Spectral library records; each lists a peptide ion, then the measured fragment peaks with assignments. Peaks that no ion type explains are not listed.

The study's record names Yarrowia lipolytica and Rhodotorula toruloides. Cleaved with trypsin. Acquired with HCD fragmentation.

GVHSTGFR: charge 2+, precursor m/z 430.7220
110.070:495 immonium H, 120.080:16 immonium F, 129.101:220 a2, 157.096:18 b2, 158.091:41 y1-NH3, 175.118:91 y1
197.103:11 HS-CO internal, 207.087:16 HS-H2O internal, 225.097:72 HS internal, 237.133:17 VH internal, 266.161:23 a3, 276.144:195 b3-H2O
294.155:169 b3, 305.159:21 y2-NH3, 352.676:996 y6(2+), 362.183:22 y3-NH3, 379.207:74 y3, 381.187:29 b4
393.207:12 y7-H2O(2+), 402.210:34 y7(2+), 421.717:109 parent-H2O(2+), 462.247:20 y4-H2O, 464.225:17 b5-H2O, 480.255:234 y4
549.276:41 y5-H2O, 550.262:24 y5-NH3, 567.288:999 y5, 687.321:13 y6-NH3, 704.346:289 y6
Match confidence: confident

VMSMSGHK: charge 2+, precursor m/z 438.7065
110.071:50 immonium H, 129.102:39 y1-H2O, 130.086:16 y1-NH3, 147.113:34 y1, 191.086:18 MS-CO internal, 195.088:21 GH internal
203.121:604 a2, 219.080:23 MS internal, 231.116:120 b2, 266.162:43 y2-H2O, 282.121:27 SGH internal, 284.173:56 y2
300.135:27 b3-H2O, 318.150:31 b3, 323.653:19 y6(2+), 380.169:20 y7-H2O(2+), 389.173:67 y7(2+), 428.226:113 y4
429.701:36 parent-H2O(2+), 559.266:75 y5, 628.288:104 y6-H2O, 646.298:999 y6, 759.326:80 y7-H2O, 777.337:380 y7
Match confidence: confident

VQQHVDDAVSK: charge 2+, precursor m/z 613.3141
110.070:85 immonium H, 129.101:269 y1-H2O, 130.085:157 y1-NH3, 147.112:240 y1, 211.107:193 b2-NH3, 216.133:191 y2-H2O
217.117:43 y2-NH3, 228.133:605 b2, 234.144:999 y2, 237.133:40 HV internal, 257.125:53 QQ internal, 266.123:54 QH internal
302.099:44 DDA internal, 333.211:115 y3, 356.191:173 b3, 401.165:83 VDDA internal, 404.249:280 y4, 411.690:47 b7(2+)
435.720:198 y8(2+), 447.210:73 b8(2+), 465.257:94 a4, 490.744:488 y9-H2O(2+), 491.236:337 y9-NH3(2+), 493.250:229 b4
499.749:218 y9(2+), 519.276:194 y5, 554.773:421 y10-H2O(2+), 555.266:417 y10-NH3(2+), 563.778:202 y10(2+), 564.326:74 a5
592.320:191 b5, 604.308:83 parent-H2O(2+), 604.801:156 parent-NH3(2+), 634.303:400 y6, 707.350:66 b6, 733.373:467 y7
822.371:248 b7, 865.414:77 a8, 870.431:869 y8, 875.407:61 b8-H2O, 876.376:76 b8-NH3, 893.413:629 b8
964.483:92 a9, 980.475:185 y9-H2O, 981.466:438 y9-NH3, 992.483:457 b9, 998.490:601 y9, 1079.522:77 b10
Match confidence: confident

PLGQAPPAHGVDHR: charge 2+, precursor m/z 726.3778
110.071:49 immonium H, 175.117:87 y1, 183.148:133 a2, 211.143:55 b2, 312.177:623 y2, 368.230:45 a4
396.223:141 b4, 439.266:94 a5, 450.234:86 b5-NH3, 467.260:264 b5, 493.251:248 y9(2+), 564.311:46 b6
583.294:89 y5, 621.310:251 y12(2+), 717.367:170 parent-H2O(2+), 720.349:73 y6, 869.464:64 b9, 888.440:135 y8
967.488:47 y9-H2O, 985.493:999 y9, 1056.529:183 y10, 1140.577:375 b12, 1241.618:104 y12
Match confidence: confident

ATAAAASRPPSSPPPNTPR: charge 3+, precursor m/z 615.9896
115.086:33 AA-CO internal, 143.081:43 AA internal, 145.096:109 a2, 155.081:187 b2-H2O, 173.091:124 b2, 214.118:35 AAA internal
226.118:326 b3-H2O, 244.128:94 b3, 255.143:30 y2-NH3, 287.169:40 a4, 297.156:65 b4-H2O, 315.169:104 b4
341.185:107 y6(2+), 368.195:53 b5-H2O, 386.207:50 b5, 389.714:112 y7(2+), 457.247:38 b6, 573.797:102 y11(2+)
584.312:46 y5, 651.853:76 y12(2+), 681.363:109 y6, 695.366:363 y13(2+), 730.883:787 y14(2+), 757.403:32 y15-H2O(2+)
761.402:29 y7-NH3, 766.401:999 y15(2+), 778.416:67 y7, 801.920:799 y16(2+), 837.436:654 y17(2+), 1049.536:38 y10
1146.590:189 y11
Match confidence: confident